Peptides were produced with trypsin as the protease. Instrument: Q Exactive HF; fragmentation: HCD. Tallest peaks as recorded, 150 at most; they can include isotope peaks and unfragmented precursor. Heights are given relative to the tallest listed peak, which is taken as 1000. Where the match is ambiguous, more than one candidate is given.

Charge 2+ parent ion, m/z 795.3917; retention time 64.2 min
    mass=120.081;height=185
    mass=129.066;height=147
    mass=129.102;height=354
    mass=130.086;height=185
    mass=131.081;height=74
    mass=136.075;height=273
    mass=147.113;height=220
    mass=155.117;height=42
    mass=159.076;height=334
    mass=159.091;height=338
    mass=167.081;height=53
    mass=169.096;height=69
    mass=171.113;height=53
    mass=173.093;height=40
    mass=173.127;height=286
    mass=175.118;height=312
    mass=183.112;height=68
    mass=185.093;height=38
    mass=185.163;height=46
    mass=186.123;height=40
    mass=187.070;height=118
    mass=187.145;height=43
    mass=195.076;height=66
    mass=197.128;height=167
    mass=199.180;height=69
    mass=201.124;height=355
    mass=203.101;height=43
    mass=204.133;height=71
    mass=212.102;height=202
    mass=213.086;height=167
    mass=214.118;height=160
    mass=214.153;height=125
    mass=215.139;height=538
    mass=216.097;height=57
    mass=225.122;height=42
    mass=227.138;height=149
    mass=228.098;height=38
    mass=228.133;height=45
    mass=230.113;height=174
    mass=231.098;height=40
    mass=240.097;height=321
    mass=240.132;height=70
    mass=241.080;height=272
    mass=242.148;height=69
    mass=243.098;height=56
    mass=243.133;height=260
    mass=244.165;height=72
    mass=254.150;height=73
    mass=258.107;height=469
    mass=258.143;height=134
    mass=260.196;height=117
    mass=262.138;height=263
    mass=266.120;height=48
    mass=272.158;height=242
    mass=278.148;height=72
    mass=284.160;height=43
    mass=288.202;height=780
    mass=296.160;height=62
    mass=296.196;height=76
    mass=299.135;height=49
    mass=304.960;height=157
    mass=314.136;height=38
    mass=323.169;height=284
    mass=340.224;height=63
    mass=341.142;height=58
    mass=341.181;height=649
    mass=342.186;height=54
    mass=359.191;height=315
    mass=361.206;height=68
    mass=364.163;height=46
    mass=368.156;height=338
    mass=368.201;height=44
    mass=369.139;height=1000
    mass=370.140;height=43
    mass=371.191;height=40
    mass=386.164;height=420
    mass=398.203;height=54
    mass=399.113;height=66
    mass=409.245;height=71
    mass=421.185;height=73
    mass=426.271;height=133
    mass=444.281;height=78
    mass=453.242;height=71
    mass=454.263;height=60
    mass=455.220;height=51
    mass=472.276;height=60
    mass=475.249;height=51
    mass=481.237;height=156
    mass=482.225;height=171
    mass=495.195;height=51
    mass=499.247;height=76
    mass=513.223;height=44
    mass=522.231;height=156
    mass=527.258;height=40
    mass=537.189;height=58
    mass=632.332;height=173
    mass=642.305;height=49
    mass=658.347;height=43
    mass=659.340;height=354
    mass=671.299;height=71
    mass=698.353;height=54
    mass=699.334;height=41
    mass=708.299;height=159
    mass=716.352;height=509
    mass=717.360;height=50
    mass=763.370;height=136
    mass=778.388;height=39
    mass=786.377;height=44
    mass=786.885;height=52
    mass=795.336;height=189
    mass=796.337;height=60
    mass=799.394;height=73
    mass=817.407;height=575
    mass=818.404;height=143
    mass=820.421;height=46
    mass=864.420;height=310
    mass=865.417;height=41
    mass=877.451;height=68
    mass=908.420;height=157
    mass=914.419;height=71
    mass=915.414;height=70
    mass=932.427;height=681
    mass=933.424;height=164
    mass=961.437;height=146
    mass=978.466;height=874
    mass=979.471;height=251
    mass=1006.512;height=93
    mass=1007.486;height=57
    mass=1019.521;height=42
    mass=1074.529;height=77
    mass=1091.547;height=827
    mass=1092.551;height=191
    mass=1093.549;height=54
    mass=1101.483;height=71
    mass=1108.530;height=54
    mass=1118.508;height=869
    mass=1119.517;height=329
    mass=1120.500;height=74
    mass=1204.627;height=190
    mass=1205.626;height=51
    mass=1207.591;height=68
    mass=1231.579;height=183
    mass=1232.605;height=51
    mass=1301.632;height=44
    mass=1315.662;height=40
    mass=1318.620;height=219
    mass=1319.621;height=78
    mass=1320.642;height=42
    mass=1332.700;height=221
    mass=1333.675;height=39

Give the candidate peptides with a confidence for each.
1. TGLSLWDTGPSNVDK: 99%

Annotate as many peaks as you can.
y1-H2O = 129.102 | y1-NH3 = 130.086 | a2 = 131.081 | y1 = 147.113 | b2 = 159.076 | imm. W = 159.091 | internal-GLS-H2O = 240.132 | a3 = 244.165 | b3-H2O = 254.150 | internal-GLS = 258.143 | y2 = 262.138 | b3 = 272.158 | internal-PSN = 299.135 | b4-H2O = 341.181 | b4-H2O 13C = 342.186 | b4 = 359.191 | y3 = 361.206 | internal-PSNV = 398.203 | a5 = 444.281 | b5-H2O = 454.263 | b5 = 472.276 | y4 = 475.249 | y6-NH3 = 642.305 | b6 = 658.347 | y6 = 659.340 | y7-H2O = 698.353 | y7-NH3 = 699.334 | y7 = 716.352 | y7 13C = 717.360 | prec-H2O++ = 786.377 | prec-NH3++ = 786.885 | y8-H2O = 799.394 | y8 = 817.407 | y8 13C = 818.404 | y9-H2O = 914.419 | y9 = 932.427 | y9 13C = 933.424 | y10-NH3 = 1101.483 | y10 = 1118.508 | y10 13C = 1119.517 | y11 = 1231.579 | y12 = 1318.620 | y12 13C = 1319.621